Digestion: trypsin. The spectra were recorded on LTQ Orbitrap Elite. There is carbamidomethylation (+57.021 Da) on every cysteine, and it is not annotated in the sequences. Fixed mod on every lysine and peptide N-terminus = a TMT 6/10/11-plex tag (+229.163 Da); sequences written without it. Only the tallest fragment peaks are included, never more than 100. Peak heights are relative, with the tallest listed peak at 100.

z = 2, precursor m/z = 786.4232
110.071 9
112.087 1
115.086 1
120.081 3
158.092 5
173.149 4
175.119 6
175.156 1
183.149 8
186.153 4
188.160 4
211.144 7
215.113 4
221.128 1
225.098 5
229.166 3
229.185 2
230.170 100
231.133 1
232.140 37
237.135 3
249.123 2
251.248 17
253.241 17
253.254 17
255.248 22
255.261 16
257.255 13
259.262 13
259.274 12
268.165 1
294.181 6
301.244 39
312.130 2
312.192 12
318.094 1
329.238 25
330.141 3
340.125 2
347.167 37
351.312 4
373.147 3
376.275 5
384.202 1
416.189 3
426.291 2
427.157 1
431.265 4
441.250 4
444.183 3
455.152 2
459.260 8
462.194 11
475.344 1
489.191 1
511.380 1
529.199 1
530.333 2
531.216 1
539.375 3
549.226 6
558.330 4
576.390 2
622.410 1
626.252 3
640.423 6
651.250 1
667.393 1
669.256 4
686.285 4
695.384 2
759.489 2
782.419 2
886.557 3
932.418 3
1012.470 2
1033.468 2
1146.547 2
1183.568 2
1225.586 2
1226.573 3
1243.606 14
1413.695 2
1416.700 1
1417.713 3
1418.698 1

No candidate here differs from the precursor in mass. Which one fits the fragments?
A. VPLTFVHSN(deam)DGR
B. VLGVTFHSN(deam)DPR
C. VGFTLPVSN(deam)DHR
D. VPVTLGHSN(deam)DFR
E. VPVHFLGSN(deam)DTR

Answer: A

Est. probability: 0.99
Annotation: 110.071 -> immonium H; 112.087 -> immonium R-NH3; 120.081 -> immonium F; 158.092 -> y1-NH3; 175.119 -> y1; 215.113 -> y2-NH3; 230.170 -> whole tag; 232.140 -> y2; 294.181 -> int PLT-H2O; 301.244 -> a1; 312.192 -> int PLT; 318.094 -> int SN(deam)D; 329.238 -> b1; 330.141 -> y3-NH3; 340.125 -> int HSN(deam); 347.167 -> y3; 384.202 -> int FVH; 426.291 -> b2; 444.183 -> y4-H2O; 455.152 -> int HSN(deam)D; 459.260 -> int PLTF; 462.194 -> y4; 511.380 -> a3; 531.216 -> y5-H2O; 539.375 -> b3; 549.226 -> y5; 558.330 -> int PLTFV; 622.410 -> b4-H2O; 640.423 -> b4; 669.256 -> y6-NH3; 686.285 -> y6; 695.384 -> int PLTFVH; 886.557 -> b6; 932.418 -> y8; 1033.468 -> y9; 1146.547 -> y10; 1225.586 -> y11-H2O; 1226.573 -> y11-NH3; 1243.606 -> y11